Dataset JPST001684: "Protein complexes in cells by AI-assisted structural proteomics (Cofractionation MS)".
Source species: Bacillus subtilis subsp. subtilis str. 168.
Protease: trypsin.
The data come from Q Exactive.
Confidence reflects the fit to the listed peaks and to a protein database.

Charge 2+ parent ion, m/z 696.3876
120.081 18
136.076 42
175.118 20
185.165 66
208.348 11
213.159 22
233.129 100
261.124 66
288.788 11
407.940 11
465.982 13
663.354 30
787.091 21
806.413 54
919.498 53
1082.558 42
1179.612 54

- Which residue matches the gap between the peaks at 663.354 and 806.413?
  A residue mass of 143.058, that of glutamate (E) with methylation, matches the observed gap of 143.059.

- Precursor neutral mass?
  Applying (m/z − 1.00728) × 2 yields 1390.761 Da.

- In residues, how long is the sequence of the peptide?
  12 residues in total.

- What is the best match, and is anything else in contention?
  - VLPYLE[Methyl]NGIGFR: 0.90

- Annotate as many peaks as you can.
  175.118: y1
663.354: y6
806.413: y7
919.498: y8
1082.558: y9
1179.612: y10
213.159: b2
185.165: a2
233.129: int. PY-28
261.124: int. PY
120.081: imm. F
136.076: imm. Y

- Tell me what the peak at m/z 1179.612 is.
  The ion observed at m/z 1179.612 is y10. It represents the last 10 residues (PYLENGIGFR), charge 1+.

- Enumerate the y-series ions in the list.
  y1, y6, y7, y8, y9 and y10.